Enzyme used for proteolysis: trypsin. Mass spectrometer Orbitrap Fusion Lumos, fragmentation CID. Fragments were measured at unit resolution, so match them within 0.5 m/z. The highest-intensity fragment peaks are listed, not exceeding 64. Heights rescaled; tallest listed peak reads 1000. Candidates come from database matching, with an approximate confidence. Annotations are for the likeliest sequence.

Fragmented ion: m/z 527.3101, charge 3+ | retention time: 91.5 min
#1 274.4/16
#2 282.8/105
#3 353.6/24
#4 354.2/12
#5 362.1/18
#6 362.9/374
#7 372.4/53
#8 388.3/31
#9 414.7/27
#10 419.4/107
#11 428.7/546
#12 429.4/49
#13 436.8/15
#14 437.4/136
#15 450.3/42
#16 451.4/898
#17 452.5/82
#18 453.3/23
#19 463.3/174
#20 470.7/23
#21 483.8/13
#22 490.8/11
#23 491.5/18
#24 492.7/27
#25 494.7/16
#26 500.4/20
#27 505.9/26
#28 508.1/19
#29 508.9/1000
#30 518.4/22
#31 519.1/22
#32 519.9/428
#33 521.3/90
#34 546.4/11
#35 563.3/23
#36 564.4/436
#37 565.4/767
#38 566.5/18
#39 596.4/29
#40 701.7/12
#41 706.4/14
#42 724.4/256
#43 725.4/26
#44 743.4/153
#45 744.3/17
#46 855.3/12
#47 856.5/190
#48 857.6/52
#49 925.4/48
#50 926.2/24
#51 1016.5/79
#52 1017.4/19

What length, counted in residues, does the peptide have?
7 residues long.

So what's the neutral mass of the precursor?
Evaluating 3 × (m/z − 1.00728) gives 1578.908 Da.

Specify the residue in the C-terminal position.
Lysine, i.e. K.

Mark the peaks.
  451.4 y1 +K(tmtpro)
  564.4 y2 +L
  282.8 y2++
  724.4 y3 +C(cam)
  362.9 y3++
  419.4 y4++ +L
  492.7 y5++ +F
  596.4 b2 +(tmtpro)-YQ
  743.4 b3 +F
  856.5 b4 +L
  428.7 b4++
  1016.5 b5 +C(cam)
  508.9 b5++
  565.4 b6++ +L
  521.3 precursor-H2O+++
  452.5 y1 isotope
  744.3 b3 isotope
  857.6 b4 isotope
  1017.4 b5 isotope

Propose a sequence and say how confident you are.
- (tmtpro)-YQFLC(cam)LK(tmtpro)	high

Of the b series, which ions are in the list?
b2, b3, b4, b5 and b6.

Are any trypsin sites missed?
Count: 0.

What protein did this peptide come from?
Tubulin-specific chaperone E (TBCE, Q15813), residues 418 to 424.